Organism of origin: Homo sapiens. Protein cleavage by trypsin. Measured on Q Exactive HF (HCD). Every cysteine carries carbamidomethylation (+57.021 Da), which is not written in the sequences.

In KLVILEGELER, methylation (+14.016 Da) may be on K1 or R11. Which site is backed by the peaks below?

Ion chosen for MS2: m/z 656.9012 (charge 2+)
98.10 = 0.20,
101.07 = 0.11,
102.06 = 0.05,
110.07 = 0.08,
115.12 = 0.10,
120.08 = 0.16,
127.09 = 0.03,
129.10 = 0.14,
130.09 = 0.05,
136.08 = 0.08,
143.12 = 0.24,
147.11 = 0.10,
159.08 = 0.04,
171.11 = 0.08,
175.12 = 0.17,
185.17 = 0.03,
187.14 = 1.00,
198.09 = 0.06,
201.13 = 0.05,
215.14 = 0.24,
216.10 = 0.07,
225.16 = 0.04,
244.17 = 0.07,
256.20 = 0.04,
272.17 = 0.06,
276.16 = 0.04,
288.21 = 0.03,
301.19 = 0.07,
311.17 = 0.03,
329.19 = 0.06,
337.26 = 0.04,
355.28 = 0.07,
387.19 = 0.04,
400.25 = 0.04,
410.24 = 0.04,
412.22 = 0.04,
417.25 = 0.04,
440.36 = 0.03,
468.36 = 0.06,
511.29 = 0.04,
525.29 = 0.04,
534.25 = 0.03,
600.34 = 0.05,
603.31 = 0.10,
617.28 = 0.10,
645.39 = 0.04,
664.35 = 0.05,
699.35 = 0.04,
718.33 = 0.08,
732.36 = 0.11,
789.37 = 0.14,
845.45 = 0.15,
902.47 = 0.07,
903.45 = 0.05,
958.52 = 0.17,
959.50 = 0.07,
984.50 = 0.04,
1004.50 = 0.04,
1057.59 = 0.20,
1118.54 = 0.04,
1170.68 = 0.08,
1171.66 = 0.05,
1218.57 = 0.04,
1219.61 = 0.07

K1 is the modified position, so the peptide reads K(+14.02)LVILEGELER. ion(s): y1 at 175.12, y8 at 958.52 and y9 at 1057.59 | fits: K1 | does not fit: R11.

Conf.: high
Peak assignments:
imm(E): 102.06
a1: 115.12
y1: 175.12
b2: 256.20
b3-H2O: 337.26
b3: 355.28
y3: 417.25
a4: 440.36
b4: 468.36
y5: 603.31
y6: 732.36
y7: 845.45
y8: 958.52
y9: 1057.59
y10: 1170.68